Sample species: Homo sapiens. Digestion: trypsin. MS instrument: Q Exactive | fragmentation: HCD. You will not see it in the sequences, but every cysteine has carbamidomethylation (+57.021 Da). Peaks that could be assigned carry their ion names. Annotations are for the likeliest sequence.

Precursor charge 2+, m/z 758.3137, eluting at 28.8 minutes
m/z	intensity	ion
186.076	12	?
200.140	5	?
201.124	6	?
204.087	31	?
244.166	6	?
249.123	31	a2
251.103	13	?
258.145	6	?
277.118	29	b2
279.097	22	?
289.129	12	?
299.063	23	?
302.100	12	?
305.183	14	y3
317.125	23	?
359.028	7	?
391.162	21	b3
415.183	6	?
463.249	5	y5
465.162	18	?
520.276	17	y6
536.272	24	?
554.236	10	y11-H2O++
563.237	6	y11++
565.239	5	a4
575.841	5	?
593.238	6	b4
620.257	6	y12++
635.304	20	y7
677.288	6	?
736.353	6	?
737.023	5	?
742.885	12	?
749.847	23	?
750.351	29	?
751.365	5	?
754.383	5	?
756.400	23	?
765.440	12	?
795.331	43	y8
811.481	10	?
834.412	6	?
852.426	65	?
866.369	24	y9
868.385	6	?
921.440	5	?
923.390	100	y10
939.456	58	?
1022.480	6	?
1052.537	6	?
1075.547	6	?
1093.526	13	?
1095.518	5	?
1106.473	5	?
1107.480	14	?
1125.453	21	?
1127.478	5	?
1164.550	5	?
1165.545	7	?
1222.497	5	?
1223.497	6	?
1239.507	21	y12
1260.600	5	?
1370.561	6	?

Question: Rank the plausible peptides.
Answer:
1. FENW(ox)GACDGGTGTK, probability 0.90

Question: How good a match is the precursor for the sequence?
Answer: The theoretical m/z is 758.3121, which gives an error of +2.1 ppm.